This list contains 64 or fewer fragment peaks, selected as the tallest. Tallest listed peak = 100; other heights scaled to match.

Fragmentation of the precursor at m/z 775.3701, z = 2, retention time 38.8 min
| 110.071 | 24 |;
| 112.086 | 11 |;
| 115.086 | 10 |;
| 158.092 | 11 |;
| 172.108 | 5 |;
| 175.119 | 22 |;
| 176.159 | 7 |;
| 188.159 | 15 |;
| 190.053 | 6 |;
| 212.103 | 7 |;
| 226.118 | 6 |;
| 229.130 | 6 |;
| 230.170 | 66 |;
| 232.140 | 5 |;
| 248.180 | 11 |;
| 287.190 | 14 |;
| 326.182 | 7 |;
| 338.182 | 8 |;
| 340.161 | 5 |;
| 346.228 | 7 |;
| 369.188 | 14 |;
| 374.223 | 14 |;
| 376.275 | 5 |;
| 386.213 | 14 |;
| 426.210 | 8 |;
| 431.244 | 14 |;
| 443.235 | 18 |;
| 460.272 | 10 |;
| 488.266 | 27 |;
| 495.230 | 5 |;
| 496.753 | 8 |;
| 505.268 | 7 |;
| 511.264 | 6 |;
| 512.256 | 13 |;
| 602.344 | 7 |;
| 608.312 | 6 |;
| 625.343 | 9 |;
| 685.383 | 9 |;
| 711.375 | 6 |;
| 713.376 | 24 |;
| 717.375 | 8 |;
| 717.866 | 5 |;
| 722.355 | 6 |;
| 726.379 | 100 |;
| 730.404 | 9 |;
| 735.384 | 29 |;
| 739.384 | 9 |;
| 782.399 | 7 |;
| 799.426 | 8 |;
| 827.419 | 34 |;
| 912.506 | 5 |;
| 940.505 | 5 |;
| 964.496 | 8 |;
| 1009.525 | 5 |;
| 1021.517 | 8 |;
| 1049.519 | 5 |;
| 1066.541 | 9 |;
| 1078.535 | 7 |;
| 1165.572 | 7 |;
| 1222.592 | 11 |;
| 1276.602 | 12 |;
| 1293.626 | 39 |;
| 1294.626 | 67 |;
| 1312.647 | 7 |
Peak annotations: y1+ +R = 175.12; y2+ +G = 232.14; y4+ +PG = 386.21; y5+ +G = 443.24; b1+ +[+229.1629]-G = 287.19; b2+ +S = 374.22; b3+ +G = 431.24; b4+ +G = 488.27; b6+ +PQ = 713.38; b7+ +N = 827.42; b8+ +L = 940.51; y1-NH3+ = 158.09; y4-NH3+ = 369.19; y5-NH3+ = 426.21; y6-H3PO4+ = 512.26; y7-H3PO4+ = 625.34; y8-H3PO4+ = 739.38; y10-H3PO4+ = 964.50; y11-H3PO4+ = 1021.52; y11-H3PO4++ = 511.26; y12-H3PO4+ = 1078.54; y13-H3PO4+ = 1165.57; b9-H3PO4+ = 1009.53; b10-H3PO4+ = 1066.54; a2+ = 346.23; a4+ = 460.27; a6+ = 685.38; a7+ = 799.43; a8+ = 912.51; p-H3PO4++ = 726.38; int GGP = 212.10; int PQ = 226.12; int PQN = 340.16; immonium R-NH3 = 112.09; whole tag = 230.17
Proposed peptide: [+229.1629]-GSGGPQNLS[+79.9663]GPGGR
Assignment confidence: confident
PTMs: a TMT 6/10/11-plex tag on the N-terminus and phosphorylation on S9 | Chemical formula: C57[13C]4H102N20[15N]O24P | Error: +0.5 ppm | Explained intensity: 61% | Bond coverage: 11 of 13 | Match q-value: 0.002 | Protein's organism: Homo sapiens | Precursor neutral mass: 1548.726 Da | Termini: one end was not made by the enzyme | Order not fixed by the main ion series: P5-Q6, P11-G12

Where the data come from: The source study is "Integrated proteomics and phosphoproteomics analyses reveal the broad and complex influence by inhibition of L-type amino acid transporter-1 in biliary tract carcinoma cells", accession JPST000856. The sample under study is from Homo sapiens. Recorded for this sample: strain: KKU-213; material: biliary tract cancer cells; extract: IMAC phosphopeptide enrichment. Enzyme: trypsin. The spectra were recorded on Q Exactive.